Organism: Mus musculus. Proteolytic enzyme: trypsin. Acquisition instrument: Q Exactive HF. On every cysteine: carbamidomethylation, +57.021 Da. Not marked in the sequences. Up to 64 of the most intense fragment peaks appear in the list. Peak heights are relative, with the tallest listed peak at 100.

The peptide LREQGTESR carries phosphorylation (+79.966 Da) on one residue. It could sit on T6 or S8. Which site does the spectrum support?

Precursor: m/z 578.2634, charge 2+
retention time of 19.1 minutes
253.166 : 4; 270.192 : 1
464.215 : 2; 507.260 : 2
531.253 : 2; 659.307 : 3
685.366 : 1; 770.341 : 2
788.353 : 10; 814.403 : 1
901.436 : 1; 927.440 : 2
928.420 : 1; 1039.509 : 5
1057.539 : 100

The modification is located at S8, i.e. LREQGTES[Phospho]R. Take b6 at 685.366 and b7 at 814.403: this evidence fits S8 and not T6.

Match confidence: confident, 99%
What each peak is: {"b2": 270.192, "b6": 685.366, "b7": 814.403, "y5-H3PO4": 531.253, "y6-H3PO4": 659.307, "y7-H3PO4": 788.353, "b2-NH3": 253.166}